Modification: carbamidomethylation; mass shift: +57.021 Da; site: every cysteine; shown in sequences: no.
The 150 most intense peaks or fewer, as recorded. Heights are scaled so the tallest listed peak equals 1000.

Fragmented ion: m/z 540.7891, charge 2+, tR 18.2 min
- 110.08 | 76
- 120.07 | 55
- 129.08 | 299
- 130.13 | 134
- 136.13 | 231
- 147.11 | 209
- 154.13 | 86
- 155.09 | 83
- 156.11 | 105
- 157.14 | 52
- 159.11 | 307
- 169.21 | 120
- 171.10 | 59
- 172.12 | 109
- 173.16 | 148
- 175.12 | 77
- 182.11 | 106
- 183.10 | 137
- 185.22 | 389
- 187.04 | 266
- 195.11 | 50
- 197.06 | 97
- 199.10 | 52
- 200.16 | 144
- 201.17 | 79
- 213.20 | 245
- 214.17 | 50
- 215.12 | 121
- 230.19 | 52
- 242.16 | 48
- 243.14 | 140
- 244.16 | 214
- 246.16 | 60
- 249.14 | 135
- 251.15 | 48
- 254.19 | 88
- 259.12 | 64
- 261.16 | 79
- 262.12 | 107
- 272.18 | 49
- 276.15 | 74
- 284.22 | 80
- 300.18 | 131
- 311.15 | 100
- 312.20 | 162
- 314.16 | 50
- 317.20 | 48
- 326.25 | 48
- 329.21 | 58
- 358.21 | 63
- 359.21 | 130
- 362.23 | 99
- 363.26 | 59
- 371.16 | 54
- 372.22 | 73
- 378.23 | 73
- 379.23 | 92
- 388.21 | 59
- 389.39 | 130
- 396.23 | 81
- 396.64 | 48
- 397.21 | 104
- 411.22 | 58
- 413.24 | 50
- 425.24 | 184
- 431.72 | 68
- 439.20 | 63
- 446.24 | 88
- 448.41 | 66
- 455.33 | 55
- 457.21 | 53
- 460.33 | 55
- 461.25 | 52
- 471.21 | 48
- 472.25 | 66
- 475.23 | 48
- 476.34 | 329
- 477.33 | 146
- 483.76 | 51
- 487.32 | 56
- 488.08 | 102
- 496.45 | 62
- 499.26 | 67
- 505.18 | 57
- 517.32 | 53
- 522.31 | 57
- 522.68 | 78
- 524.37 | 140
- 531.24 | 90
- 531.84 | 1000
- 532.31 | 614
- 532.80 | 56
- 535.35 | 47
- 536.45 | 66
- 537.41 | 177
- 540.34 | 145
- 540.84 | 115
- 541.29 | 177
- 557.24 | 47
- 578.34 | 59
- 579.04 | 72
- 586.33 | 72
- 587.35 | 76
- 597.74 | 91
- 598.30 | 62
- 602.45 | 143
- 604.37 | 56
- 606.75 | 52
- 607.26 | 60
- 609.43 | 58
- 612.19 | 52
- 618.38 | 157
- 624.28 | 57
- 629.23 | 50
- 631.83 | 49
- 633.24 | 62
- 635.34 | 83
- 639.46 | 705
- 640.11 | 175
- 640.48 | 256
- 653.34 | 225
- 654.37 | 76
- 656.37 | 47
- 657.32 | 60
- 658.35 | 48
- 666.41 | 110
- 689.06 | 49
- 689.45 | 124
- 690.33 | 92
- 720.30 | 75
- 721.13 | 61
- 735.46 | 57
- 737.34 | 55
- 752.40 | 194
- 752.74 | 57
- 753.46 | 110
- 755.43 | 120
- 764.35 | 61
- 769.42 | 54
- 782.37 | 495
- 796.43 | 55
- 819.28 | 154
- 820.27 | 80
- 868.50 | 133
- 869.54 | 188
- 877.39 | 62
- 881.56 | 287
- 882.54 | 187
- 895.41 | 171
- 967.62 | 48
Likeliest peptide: QAEIYSLTR - 99%
Calculated monoisotopic mass: 1079.5611 Da
Precursor error: +2.3 ppm
Intensity explained: 25%
Protein match: Chromosome segregation ATPase-like protein (Nmar_1075, A9A4J3)
Residues: 533-541
Organism: Nitrosopumilus maritimus
Observed mass: 1079.564 Da
Identified fragments:
y1+ +R: 175.12
y2+ +T: 276.15
y3+ +L: 389.39
y4+ +S: 476.34
y5+ +Y: 639.46
y6+ +I: 752.40
y7+ +E: 881.56
b2+ +QA: 200.16
b3+ +E: 329.21
b2-H2O+: 182.11
b2-NH3+: 183.10
b3-H2O+: 311.15
b3-NH3+: 312.20
b4-NH3+: 425.24
b5-H2O+: 587.35
a2+: 172.12
parent-H2O++: 531.84
imm(Y): 136.13
y7+ 13C: 882.54

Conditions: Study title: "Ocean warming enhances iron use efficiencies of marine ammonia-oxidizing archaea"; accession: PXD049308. Source organism: Nitrosopumilus maritimus SCM1. Enzyme: trypsin. The peptides were measured on Orbitrap Fusion. The fragment scans are low resolution (about ±0.5 m/z).